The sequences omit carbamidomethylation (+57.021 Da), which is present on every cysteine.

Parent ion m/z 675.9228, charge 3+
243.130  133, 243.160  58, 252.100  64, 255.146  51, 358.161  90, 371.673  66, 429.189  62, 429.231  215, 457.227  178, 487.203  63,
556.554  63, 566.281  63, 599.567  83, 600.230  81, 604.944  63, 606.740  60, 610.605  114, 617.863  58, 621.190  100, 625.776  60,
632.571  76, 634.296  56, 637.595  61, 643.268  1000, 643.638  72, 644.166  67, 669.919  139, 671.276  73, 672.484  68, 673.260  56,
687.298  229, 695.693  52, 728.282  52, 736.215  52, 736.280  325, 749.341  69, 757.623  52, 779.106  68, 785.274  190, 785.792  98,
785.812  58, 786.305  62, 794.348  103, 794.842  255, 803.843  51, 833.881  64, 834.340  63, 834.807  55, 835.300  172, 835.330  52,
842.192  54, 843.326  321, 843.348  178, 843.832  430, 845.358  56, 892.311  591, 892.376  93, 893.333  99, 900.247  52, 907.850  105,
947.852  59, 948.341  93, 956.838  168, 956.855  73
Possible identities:
1) IEDVGS(ph)DEEDDS(ph)GKDKK (0.90)
Modified residues: phosphorylation on S6 and phosphorylation on S12; Molecular formula: C74H122N20O42P2; Calculated mass: 2024.7501 Da; Cleavages seen: 7 of 16; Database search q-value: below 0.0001; Precursor neutral mass: 2024.747 Da
Fragment matches: parent-H3PO4^3 643.268 | y15^2 892.311 | y15-H3PO4^2 isotope 843.832 | y13-H3PO4^2 736.280 | y15-H3PO4^2 843.326 | a4 429.231 | y13^2 785.274 | b4 457.227 | y16^2 956.838 | parent-H2O^3 669.919 | b2 243.130 | y16-H3PO4^2 907.850 | y16-NH3^2 948.341 | b3 358.161 | y6^2 371.673 | y7^2 429.189 | y10-H2O^2 606.740 | y16-H2O^2 947.852 | y14-H3PO4^2 785.812 | y11^2 673.260 | y14^2 834.807

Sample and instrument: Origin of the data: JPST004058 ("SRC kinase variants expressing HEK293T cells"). This one is from Homo sapiens. Conditions of this sample: strain: HEK293T; material: cell lysate; extract: TiO2 phosphopeptide enrichment. Peptides were produced with trypsin as the protease.